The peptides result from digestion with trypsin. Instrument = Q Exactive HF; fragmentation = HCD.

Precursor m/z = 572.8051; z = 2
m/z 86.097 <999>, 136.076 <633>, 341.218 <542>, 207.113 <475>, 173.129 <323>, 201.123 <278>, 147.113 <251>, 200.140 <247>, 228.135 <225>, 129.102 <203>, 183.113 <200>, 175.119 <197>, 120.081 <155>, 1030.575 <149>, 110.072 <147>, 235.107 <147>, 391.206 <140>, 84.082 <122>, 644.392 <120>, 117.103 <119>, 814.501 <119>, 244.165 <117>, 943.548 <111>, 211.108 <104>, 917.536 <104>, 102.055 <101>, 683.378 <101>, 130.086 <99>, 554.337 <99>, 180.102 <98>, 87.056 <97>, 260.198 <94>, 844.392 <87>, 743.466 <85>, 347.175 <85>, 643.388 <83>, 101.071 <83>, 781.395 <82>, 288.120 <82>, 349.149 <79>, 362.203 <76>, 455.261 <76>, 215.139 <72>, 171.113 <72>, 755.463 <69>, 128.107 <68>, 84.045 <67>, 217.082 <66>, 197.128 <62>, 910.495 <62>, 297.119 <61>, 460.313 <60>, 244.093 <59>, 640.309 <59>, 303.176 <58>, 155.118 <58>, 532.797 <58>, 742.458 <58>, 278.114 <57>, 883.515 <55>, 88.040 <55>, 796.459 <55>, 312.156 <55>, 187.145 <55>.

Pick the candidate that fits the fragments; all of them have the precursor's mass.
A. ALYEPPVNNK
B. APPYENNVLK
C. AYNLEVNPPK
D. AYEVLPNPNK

Option: C; peptide: AYNLEVNPPK. In terms of matched b and y ions, the counts are 1 for A, 2 for B, 10 for C and 3 for D.

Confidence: confident, 99%
Fragment annotation: 84.045: Imm-E-H2O, 84.082: Imm-K-NH3, 86.097: Imm-L/I, 87.056: Imm-N, 102.055: Imm-E, 129.102: y1-H2O, 130.086: y1-NH3, 136.076: Imm-Y, 147.113: y1, 200.140: int(NL-CO), 207.113: a2, 228.135: int(NL), 235.107: b2, 244.165: y2, 278.114: int(YN), 341.218: y3, 349.149: b3, 455.261: y4, 554.337: y5, 683.378: y6, 796.459: y7, 910.495: y8